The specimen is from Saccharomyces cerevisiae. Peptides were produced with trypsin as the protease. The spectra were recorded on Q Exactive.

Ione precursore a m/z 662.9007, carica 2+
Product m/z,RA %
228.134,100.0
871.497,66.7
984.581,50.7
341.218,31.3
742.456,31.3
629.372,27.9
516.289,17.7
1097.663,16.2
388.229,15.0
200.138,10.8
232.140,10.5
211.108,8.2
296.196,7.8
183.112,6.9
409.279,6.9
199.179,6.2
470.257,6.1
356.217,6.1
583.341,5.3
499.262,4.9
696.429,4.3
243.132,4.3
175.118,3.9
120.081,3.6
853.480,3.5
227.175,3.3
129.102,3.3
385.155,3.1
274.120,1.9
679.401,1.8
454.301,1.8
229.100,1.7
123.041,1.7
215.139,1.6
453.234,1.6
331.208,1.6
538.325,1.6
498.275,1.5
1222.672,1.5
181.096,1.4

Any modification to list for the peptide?
No, nothing to report.

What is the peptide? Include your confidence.
LNIIELIQGVGR [confident, 99%]

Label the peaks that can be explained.
175.118,y1
199.179,internal II-28
200.138,a2
211.108,b2-17
215.139,internal IE-28
227.175,internal II
228.134,b2
232.140,y2
243.132,internal IE
331.208,y3
341.218,b3
356.217,internal IIE
388.229,y4
454.301,b4
470.257,internal NIIE
499.262,y5-17
516.289,y5
583.341,b5
629.372,y6
679.401,b6-17
696.429,b6
742.456,y7
853.480,y8-18
871.497,y8
984.581,y9
1097.663,y10

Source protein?
Y' element ATP-dependent helicase YJL225C (YJL225C, P40889), residues 992 to 1003; the same sequence is also encoded elsewhere (other genes: 13).

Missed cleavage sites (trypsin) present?
Count: 0.

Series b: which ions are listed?
b2, b3, b4, b5 and b6.

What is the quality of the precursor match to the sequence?
We calculate m/z 662.9010, so the error is -0.4 ppm.